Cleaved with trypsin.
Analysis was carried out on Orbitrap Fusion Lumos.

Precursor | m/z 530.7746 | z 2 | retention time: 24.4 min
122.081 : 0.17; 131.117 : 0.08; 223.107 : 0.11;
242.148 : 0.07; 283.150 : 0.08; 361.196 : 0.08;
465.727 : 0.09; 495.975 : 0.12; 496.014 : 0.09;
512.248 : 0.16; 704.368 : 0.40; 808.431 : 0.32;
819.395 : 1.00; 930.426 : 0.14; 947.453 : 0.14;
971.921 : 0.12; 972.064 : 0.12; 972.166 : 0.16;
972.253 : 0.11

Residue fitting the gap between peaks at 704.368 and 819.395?
The interval measures 115.027 and matches aspartate (D), residue mass 115.027.

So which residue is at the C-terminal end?
Arginine, written R.

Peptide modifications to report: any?
No, none to report.

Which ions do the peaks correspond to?
b2 242.148, y2 361.196, y5 704.368, y6 819.395, y7-NH3 930.426, y7 947.453

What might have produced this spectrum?
* IQDTELWR - 0.99

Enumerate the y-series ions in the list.
y2, y5, y6 and y7.

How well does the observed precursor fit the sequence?
The calculated value is m/z 530.7747, and the resulting error is -0.2 ppm.